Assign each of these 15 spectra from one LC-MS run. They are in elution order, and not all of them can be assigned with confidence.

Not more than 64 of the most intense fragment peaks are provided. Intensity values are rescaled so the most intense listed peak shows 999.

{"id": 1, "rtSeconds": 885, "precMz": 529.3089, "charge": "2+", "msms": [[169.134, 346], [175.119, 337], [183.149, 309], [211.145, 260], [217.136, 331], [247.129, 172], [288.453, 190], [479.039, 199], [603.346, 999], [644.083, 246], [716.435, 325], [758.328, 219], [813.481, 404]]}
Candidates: {"KDPIVITDR at M+1": "95%"}
Matched intensity: 61%
Organism: Salmo salar
Explained peaks: 603.346 y5 | 813.481 y7 | 175.119 y1 | 716.435 y6 | 183.149 int PI-CO | 211.145 int PI

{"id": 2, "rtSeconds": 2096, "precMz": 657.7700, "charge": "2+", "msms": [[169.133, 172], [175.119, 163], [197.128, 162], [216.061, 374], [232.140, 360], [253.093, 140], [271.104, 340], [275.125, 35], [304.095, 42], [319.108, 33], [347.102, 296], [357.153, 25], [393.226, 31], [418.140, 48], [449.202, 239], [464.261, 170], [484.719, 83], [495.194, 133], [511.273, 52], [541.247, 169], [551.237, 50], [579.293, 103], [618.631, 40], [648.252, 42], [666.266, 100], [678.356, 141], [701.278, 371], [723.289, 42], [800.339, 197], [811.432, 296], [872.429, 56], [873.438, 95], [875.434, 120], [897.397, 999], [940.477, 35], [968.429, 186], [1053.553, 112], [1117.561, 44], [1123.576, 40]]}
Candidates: {"[+43.0058]-DGMAPVC[+57.0215]GHDGR": "85%", "anything else": "15%"}
Matched intensity: 67%
Organism: Salmo salar
Explained peaks: 897.397 y8 | 216.061 b2 | 701.278 y6 | 232.140 y2 | 347.102 b3 | 449.202 y8 2+ | 800.339 y7 | 968.429 y9 | 169.133 int PV-CO | 541.247 y5 | 175.119 y1 | 197.128 int PV | 253.093 int HD | 666.266 int PVC[+57.0215]GHD | 484.719 y9 2+ | 551.237 int PVC[+57.0215]GH | 418.140 b4 | 319.108 a3

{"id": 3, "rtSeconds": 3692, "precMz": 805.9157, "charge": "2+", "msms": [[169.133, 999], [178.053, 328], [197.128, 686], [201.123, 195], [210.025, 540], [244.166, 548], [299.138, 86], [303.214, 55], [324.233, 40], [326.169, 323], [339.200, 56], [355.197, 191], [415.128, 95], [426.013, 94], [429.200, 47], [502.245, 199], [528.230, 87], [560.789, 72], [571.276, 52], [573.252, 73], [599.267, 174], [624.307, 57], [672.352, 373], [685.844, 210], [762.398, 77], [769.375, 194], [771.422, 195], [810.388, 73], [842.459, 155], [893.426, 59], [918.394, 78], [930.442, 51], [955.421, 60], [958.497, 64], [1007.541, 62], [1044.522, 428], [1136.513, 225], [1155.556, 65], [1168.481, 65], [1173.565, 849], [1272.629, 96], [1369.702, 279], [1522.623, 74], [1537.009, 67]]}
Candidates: {"AAVPVESDAVAVEEPK": "99%"}
Matched intensity: 68%
Termini: one end was not made by the enzyme
Explained peaks: 169.133 int VP-CO | 1173.565 y11 | 197.128 int VP | 244.166 y2 | 1044.522 y10 | 672.352 y6 | 326.169 int PVE | 1369.702 y13 | 502.245 y4 | 771.422 y7 | 769.375 b8 | 355.197 y3-H2O | 599.267 int PVESDA | 842.459 y8 | 1272.629 y12 | 528.230 int PVESD | 1155.556 y11-H2O | 339.200 b4 | 429.200 int AVEE

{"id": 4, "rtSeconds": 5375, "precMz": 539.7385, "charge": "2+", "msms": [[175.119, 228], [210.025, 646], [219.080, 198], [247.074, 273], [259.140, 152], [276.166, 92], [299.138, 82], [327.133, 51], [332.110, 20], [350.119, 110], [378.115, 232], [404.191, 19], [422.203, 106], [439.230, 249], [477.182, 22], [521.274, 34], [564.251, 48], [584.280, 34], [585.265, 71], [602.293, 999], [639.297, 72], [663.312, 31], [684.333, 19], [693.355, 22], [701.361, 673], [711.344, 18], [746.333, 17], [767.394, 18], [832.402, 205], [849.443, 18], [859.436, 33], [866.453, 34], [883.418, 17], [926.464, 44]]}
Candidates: {"[+27.9949]-SMMVYYTR": "85%", "anything else": "15%"}
Matched intensity: 78%
Explained peaks: 602.293 y4 | 701.361 y5 | 247.074 b2 | 439.230 y3 | 378.115 b3 | 175.119 y1 | 832.402 y6 | 219.080 a2 | 259.140 y2-NH3 | 350.119 a3 | 422.203 y3-NH3 | 276.166 y2 | 299.138 int YY-CO | 585.265 y4-NH3 | 327.133 int YY | 584.280 y4-H2O | 477.182 b4 | 684.333 y5-NH3

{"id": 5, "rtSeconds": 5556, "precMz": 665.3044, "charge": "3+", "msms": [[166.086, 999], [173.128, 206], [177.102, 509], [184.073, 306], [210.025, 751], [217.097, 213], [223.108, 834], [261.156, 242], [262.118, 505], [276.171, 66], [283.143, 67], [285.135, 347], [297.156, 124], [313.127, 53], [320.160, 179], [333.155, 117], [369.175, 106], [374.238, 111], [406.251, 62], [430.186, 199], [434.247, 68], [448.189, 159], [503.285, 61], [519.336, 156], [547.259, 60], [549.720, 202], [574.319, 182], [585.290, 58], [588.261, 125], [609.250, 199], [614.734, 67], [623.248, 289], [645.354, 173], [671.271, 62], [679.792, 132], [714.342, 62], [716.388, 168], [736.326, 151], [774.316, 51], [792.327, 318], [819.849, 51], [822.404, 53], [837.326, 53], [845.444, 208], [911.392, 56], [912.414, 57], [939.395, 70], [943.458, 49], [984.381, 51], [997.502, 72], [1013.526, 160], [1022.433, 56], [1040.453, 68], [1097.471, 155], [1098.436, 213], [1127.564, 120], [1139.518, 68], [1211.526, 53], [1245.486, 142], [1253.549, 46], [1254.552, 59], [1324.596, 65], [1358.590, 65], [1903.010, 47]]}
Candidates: {"FNADSDSSHHFILNSVGF": "99%"}
Matched intensity: 37%
Organism: Salmo salar
Termini: one end was not made by the enzyme
Explained peaks: 166.086 y1 | 223.108 y2 | 262.118 b2 | 623.248 b11 2+ | 1098.436 b10 | 549.720 b10 2+ | 448.189 b4 | 736.326 b13 2+ | 1245.486 b11 | 679.792 b12 2+ | 333.155 b3 | 614.734 b11-NH3 2+ | 1358.590 b12 | 671.271 b12-NH3 2+

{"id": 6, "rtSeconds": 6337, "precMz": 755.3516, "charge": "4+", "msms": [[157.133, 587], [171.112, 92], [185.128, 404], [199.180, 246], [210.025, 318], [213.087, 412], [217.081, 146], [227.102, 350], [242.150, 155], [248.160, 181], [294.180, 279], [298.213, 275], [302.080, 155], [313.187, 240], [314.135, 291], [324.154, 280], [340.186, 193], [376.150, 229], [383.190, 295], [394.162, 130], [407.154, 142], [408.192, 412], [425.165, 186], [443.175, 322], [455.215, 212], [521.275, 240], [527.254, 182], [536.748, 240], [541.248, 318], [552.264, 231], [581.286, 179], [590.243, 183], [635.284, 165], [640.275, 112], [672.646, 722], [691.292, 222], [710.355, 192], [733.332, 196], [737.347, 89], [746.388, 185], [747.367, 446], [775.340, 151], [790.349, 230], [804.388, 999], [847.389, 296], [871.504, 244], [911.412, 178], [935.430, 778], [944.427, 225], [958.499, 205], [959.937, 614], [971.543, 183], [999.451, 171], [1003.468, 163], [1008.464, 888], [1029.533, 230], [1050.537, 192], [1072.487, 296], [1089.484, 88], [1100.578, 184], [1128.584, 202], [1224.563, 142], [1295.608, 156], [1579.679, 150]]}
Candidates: {"AIQPDTEFTPPELDASSFHMGPELC[+57.0215]TK": "99%"}
Matched intensity: 63%
Termini: one end was not made by the enzyme
Explained peaks: 804.388 y7 | 1008.464 y18 2+ | 935.430 y8 | 672.646 y18 3+ | 959.937 y17 2+ | 157.133 a2 | 747.367 y6 | 213.087 int PD | 408.192 y3 | 185.128 b2 | 227.102 int PE | 443.175 int PDTE | 1072.487 y9 | 314.135 int PDT | 324.154 int PPE | 536.748 y9 2+ | 521.275 y4 | 313.187 b3 | 552.264 int PPELD | 790.349 y14 2+ | 691.292 int PDTEFT | 455.215 int PELD | 340.186 int PEL | 590.243 int PDTEF | 248.160 y2 | 911.412 y16 2+ | 999.451 y18-H2O 2+ | 1003.468 b9 | 242.150 int IQ | 1579.679 y14 | 217.081 int DT | 737.347 b7-H2O

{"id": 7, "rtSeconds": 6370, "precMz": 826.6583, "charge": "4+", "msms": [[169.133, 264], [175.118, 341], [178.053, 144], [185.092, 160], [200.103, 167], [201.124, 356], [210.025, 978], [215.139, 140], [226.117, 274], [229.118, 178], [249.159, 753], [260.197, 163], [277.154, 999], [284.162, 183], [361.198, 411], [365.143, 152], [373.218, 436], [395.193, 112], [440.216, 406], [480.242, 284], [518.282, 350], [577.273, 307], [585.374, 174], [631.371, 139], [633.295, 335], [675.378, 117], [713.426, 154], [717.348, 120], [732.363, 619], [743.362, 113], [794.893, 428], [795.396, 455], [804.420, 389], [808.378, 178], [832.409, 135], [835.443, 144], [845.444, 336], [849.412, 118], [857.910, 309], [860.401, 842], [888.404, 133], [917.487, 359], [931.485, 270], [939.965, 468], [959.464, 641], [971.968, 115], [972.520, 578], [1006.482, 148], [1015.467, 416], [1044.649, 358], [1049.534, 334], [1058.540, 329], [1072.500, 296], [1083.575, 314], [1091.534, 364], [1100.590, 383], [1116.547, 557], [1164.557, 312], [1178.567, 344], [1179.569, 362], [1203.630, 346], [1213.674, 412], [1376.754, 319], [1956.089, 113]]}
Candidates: {"RQEYPWVVTISVEVGNEHSSC[+57.0215]MGALVTPR at M+2": "99%"}
Matched intensity: 29%
Organism: Salmo salar
Explained peaks: 860.401 b6 | 959.464 b7 | 373.218 y3 | 1015.467 y19 2+ | 1091.534 y10 | 1179.569 y11 iso1 | 1178.567 y11 | 175.118 y1 | 1058.540 b8 | 857.910 y16 2+ | 577.273 b4 | 480.242 b7 2+ | 808.378 y15 2+ | 585.374 y5 | 713.426 y7 | 1006.482 y27 3+ | 835.443 b14-NH3 2+ | 832.409 a6 | 971.968 y18 2+

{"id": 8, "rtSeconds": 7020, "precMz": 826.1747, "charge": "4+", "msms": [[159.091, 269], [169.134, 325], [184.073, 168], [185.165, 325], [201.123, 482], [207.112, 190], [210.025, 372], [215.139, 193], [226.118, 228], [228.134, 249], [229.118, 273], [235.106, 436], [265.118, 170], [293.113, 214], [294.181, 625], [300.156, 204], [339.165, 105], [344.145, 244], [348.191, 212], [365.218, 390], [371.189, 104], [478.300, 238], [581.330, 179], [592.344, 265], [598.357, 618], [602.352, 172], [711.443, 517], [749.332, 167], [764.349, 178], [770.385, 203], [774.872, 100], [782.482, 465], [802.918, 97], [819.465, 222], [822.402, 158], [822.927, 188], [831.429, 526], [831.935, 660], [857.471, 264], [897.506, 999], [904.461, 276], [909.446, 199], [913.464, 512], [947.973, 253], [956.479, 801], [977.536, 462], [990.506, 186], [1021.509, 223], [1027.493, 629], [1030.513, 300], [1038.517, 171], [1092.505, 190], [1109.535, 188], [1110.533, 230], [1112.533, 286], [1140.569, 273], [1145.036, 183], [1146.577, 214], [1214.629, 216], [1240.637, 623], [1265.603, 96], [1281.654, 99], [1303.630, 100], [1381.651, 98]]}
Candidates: {"KLEQVLADLDDFSYGERENVGTNLNLAFK at M+3": "99%"}
Matched intensity: 60%
Organism: Salmo salar
Explained peaks: 897.506 b8 | 956.479 y17 2+ | 831.935 y15 2+ iso1 | 294.181 y2 | 1240.637 b11 | 598.357 b5 | 831.429 y15 2+ | 711.443 b6 | 201.123 int DL-CO | 782.482 b7 | 977.536 y9 | 235.106 int FS | 365.218 y3 | 904.461 y16-NH3 2+ | 229.118 int DL | 592.344 y5 | 947.973 y17-NH3 2+ | 228.134 int QV | 344.145 int DLD | 478.300 y4 | 1021.509 y18-NH3 2+ | 819.465 y7 | 348.191 y3-NH3 | 300.156 int LAD | 207.112 int FS-CO | 822.927 y15-NH3 2+ | 1145.036 y20 2+ | 581.330 b5-NH3 | 371.189 int LEQ | 802.918 y14 2+

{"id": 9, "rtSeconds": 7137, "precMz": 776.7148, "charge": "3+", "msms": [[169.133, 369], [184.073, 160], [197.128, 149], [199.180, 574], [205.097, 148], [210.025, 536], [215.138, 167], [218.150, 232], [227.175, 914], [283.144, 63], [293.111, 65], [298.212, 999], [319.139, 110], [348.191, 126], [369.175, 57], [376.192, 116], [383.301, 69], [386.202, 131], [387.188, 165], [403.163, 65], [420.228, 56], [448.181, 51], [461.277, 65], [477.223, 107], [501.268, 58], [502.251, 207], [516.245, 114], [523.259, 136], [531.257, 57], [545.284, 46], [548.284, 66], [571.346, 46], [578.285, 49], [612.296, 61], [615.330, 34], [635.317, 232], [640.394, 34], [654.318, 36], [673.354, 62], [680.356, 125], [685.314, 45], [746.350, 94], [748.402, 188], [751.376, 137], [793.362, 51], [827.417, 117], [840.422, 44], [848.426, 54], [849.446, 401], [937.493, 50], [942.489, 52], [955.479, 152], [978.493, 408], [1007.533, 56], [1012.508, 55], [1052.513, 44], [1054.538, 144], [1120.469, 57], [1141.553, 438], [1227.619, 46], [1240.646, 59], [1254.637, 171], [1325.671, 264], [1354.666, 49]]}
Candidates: {"FGNEIAGFHNWVQFYLQEK at M+1": "90%"}
Matched intensity: 14%
Organism: Salmo salar
Explained peaks: 387.188 y3-NH3 | 955.479 y7 | 205.097 b2 | 1054.538 y8 | 386.202 y3-H2O | 680.356 y5 | 827.417 y6 | 319.139 b3 | 612.296 y9-NH3 2+ | 1240.646 y9 | 848.426 y13 2+ | 448.181 b4 | 937.493 y7-H2O | 1354.666 y10

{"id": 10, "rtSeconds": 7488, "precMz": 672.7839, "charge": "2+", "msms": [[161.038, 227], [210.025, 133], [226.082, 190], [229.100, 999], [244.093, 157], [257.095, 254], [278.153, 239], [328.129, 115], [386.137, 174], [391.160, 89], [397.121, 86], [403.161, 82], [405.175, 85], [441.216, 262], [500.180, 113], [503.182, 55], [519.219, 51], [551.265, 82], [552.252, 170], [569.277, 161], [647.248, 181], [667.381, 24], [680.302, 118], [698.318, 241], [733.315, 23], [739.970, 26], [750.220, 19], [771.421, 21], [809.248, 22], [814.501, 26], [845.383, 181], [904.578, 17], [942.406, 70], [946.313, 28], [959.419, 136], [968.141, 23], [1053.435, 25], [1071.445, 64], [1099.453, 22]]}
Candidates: none found

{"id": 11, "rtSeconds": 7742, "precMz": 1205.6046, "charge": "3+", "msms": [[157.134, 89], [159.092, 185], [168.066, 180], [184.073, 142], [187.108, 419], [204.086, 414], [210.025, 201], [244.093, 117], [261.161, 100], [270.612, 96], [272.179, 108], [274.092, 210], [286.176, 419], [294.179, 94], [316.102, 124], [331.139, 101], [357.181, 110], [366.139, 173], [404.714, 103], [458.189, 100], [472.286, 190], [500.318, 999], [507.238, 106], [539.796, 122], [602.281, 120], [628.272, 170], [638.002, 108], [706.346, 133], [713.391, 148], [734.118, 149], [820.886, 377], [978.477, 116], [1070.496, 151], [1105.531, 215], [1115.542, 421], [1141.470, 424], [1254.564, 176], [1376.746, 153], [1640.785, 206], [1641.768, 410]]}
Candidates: {"SVVLDQANNFQAMTQLVIPEWDHFVDDPKQK at M+2": "55%", "anything else": "45%"}
Explained peaks: 500.318 y4 | 187.108 b2 | 286.176 b3 | 820.886 y13 2+ | 1640.785 y13 | 159.092 W immonium | 713.391 b7 | 357.181 y6-NH3 2+

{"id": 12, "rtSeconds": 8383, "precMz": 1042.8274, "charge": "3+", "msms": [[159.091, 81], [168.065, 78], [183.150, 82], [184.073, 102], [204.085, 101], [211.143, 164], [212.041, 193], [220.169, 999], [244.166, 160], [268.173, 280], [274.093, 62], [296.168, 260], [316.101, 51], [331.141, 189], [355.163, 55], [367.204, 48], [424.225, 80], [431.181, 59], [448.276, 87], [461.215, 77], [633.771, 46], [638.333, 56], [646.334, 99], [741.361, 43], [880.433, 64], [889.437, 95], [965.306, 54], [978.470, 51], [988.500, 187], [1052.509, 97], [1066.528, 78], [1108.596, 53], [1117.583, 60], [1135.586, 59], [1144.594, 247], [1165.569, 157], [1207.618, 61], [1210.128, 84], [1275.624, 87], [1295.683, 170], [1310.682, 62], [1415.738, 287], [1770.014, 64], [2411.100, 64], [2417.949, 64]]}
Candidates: {"GDDGSPLVTYYGTTYFLMGVVGWGKGC[+57.0215]PK at M+1": "90%"}
Matched intensity: 22%
Organism: Salmo salar
Explained peaks: 1144.594 y11 | 988.500 y9 | 244.166 y2 | 646.334 y6 | 1052.509 y19-NH3 2+ | 889.437 y8 | 1275.624 y12 | 159.091 W immonium | 424.225 int YFL | 461.215 y4

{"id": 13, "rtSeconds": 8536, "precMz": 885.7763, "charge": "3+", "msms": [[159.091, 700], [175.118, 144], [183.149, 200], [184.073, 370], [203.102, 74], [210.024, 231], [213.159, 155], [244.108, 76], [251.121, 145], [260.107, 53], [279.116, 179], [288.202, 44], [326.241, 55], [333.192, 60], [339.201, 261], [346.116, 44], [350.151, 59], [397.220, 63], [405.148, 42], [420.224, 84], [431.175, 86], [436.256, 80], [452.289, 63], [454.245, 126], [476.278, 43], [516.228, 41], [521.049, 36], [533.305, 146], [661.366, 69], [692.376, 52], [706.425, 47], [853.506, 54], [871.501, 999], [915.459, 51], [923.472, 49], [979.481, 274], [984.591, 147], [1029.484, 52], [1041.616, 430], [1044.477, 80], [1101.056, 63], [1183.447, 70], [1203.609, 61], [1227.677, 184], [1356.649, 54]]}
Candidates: {"FMASM[+15.9949]GTNDSASPLWGLPLQLSWK at M+2": "80%", "FMASM[+15.9949]GTN[+0.9840]DSASPLWGLPLQLSWK at M+1": "5%", "anything else": "15%"}
Either deamidation, or the instrument picked a heavier isotope.
Organism: Salmo salar
Explained peaks, taking the likeliest candidate: 871.501 y7 | 159.091 W immonium | 1041.616 y9 | 339.201 int PLQ | 1227.677 y10 | 279.116 b2 | 984.591 y8 | 533.305 y4 | 251.121 a2 | 454.245 int PLWG | 420.224 y3 | 436.256 y7 2+ | 244.108 int WG | 661.366 y5 | 397.220 int PLW | 452.289 int LPLQ | 333.192 y2 | 350.151 b3

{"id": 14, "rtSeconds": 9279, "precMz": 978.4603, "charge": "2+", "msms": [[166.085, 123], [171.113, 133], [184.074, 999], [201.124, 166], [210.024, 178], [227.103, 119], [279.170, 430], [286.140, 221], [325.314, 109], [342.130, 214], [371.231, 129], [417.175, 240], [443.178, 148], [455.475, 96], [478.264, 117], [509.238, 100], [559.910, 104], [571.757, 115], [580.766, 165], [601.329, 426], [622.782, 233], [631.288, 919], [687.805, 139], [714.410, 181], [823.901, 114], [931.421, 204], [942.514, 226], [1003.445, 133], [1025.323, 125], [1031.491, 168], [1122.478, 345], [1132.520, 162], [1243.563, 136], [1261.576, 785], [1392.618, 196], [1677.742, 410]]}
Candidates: {"TPEDIRDGFTEMLGDLF": "90%"}
Matched intensity: 51%
Termini: one end was not made by the enzyme
Explained peaks: 631.288 b11 2+ | 1261.576 b11 | 279.170 y2 | 1677.742 b15 | 622.782 b11-NH3 2+ | 286.140 int LGD | 342.130 int PED | 1392.618 b12 | 1031.491 b9 | 1132.520 b10 | 443.178 b4 | 687.805 b12-H2O 2+ | 1243.563 b11-H2O | 171.113 a2 | 166.085 y1 | 227.103 int PE

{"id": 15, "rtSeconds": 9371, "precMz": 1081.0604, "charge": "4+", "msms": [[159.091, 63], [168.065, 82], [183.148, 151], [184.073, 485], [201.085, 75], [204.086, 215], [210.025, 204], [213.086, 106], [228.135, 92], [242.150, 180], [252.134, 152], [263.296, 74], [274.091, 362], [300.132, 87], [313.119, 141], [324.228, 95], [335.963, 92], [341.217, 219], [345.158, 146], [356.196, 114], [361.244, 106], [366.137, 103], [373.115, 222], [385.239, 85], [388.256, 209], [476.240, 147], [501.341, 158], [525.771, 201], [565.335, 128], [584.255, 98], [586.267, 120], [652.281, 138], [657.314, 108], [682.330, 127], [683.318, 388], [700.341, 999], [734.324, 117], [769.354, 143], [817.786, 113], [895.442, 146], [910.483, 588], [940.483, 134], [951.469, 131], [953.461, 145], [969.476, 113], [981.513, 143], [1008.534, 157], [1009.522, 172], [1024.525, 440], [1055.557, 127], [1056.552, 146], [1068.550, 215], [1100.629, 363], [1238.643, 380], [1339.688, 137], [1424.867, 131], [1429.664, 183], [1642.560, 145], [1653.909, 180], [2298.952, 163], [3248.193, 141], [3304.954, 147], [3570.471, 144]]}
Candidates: {"C[+57.0215]AIQQVPATVIVDTC[+57.0215]PDC[+57.0215]PTVVQLDDPIIAETANLILQK at M+2": "60%", "anything else": "40%"}
Explained peaks: 700.341 b6 | 683.318 b6-NH3 | 1100.629 y10 | 373.115 int C[+57.0215]PD | 341.217 int VQL | 1068.550 b10 | 388.256 y3 | 1653.909 y15 | 501.341 y4 | 345.158 b3 | 951.469 b9-H2O | 682.330 b6-H2O | 969.476 b9 | 584.255 b5-NH3 | 324.228 int PII

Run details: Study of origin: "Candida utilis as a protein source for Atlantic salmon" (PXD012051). Organism(s): Salmo salar. Conditions of this sample: material: blood plasma. Peptides were produced with trypsin as the protease. Note that the instrument was Q Exactive.